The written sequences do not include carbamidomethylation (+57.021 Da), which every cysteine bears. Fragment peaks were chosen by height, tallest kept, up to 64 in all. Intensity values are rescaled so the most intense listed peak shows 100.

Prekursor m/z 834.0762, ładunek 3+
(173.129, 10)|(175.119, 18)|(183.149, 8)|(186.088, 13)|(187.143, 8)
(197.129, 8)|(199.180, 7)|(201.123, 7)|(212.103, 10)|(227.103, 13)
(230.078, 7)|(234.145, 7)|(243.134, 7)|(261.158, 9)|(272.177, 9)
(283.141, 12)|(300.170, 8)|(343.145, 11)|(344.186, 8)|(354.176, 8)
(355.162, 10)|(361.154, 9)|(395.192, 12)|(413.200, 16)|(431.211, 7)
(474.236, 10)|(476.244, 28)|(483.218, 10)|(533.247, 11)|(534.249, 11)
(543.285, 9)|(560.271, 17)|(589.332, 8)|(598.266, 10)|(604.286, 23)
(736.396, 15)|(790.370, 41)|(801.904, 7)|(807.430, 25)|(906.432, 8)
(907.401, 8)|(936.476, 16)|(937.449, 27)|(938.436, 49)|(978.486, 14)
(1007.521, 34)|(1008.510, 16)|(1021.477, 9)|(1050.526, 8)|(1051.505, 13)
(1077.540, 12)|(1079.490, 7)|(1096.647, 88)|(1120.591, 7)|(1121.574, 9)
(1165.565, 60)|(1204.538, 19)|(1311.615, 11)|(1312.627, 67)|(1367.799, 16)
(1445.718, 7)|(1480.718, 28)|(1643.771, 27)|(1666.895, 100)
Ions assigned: 234.145 (y2), 343.145 (b4-H2O), 344.186 (y3-H2O), 361.154 (b4), 474.236 (b5), 476.244 (y4), 589.332 (y5), 736.396 (y6), 801.904 (y14++), 807.430 (y7), 936.476 (y8), 1007.521 (y9), 1120.591 (y10)
Interpretation: MASAIFYNPEQQLAEAFINQSK (near certain, 99%)
PTMs: none
Chemical formula: C112H170N28O35S
Precursor mass error: -1.5 ppm
Share of listed intensity explained: 17%
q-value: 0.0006
From protein: Plasma protease C1 inhibitor isoform X1 (serping1, A0ACD6B6R5)
Taxon: Danio rerio
Order taken from the database: M1-A4, F6-N8, P9-Q12, N19-Q20, S21-K22

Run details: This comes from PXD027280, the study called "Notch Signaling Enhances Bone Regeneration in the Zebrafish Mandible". The specimen is from Danio rerio. Sample conditions: material: regenerating mandible tissue. Cleaved with trypsin. Spectra were acquired on Q Exactive HF. Peaks come from MaxQuant's processed lists, in which most multiply charged fragments are given as 1+.